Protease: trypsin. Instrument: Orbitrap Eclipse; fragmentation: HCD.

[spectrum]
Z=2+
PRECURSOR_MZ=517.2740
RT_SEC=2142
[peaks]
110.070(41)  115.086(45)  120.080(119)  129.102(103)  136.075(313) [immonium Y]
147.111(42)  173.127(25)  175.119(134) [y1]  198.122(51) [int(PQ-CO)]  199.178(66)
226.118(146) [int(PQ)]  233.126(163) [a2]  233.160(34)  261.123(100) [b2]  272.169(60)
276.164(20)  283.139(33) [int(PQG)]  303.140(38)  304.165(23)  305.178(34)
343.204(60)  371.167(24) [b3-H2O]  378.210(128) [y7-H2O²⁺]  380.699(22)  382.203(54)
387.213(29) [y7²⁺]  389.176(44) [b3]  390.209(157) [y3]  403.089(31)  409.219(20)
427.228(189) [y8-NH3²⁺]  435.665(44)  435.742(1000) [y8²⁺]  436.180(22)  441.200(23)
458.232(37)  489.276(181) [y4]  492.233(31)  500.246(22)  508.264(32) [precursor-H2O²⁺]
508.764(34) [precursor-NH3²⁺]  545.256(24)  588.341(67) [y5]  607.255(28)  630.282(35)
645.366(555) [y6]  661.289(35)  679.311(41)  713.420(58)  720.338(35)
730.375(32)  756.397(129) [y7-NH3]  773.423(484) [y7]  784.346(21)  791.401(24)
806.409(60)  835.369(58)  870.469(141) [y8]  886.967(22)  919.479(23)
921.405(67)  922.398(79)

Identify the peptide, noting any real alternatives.
1. YPQGVVSQR 99%

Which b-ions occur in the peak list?
b2 and b3.

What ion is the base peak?
The peak at m/z 435.742 is assigned to y8²⁺, which represents the last 8 residues (PQGVVSQR), charge 2+.

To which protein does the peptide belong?
Insulin-like growth factor 2 mRNA-binding protein 2 (Igf2bp2, A0A9J7FV91), residues 610 to 618; the same sequence is also encoded elsewhere (other genes: 1).